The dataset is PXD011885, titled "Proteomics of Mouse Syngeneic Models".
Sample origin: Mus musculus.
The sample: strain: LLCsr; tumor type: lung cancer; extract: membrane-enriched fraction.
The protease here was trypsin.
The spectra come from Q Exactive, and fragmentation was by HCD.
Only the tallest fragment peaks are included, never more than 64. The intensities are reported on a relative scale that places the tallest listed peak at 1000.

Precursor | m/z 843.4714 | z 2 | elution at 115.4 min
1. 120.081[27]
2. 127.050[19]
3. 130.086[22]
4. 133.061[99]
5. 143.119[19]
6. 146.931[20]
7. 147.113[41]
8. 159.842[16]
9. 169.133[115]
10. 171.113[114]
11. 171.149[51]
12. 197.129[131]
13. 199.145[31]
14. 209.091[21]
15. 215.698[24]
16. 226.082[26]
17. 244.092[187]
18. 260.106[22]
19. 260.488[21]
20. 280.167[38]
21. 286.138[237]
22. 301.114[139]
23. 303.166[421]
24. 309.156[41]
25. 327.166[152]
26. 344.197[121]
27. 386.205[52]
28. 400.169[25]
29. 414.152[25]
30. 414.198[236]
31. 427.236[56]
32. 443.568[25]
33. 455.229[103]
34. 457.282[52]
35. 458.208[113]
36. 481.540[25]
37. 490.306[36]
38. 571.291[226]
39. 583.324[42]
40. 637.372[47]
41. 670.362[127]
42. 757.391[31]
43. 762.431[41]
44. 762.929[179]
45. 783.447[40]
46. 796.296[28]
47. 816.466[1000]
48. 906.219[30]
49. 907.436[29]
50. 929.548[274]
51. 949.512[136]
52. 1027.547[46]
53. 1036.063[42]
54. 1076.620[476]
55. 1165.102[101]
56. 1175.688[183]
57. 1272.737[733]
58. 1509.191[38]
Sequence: LGDQPVFLPTQMLVK 0.99
PTMs: none | Precursor mass error: +3.6 ppm | Protein match: Tyrosine-protein kinase receptor UFO (Axl, Q00993) | Position in protein: 631-645 | Neutral mass: 1684.928 Da | Residues the ladder does not order: L1-G2, P9-Q11, M12-V14
Peak assignments: y1 at 147.113, y4 at 490.306, y7 at 816.466, y8 at 929.548, y9 at 1076.620, y10 at 1175.688, y11 at 1272.737, b2 at 171.113, b3 at 286.138, b4 at 414.198, b7 at 757.391, y1-NH3 at 130.086, b9-H2O at 949.512, a2 at 143.119, a4 at 386.205, int. PV-CO at 169.133, int. PV at 197.129, int. DQ at 244.092, int. QM at 260.106, int. GDQ at 301.114, int. PTQ-H2O at 309.156, int. PTQ at 327.166, int. PVF at 344.197, int. PVFL at 457.282, int. PTQM at 458.208, int. PTQML at 571.291, int. PTQMLV at 670.362, immonium F at 120.081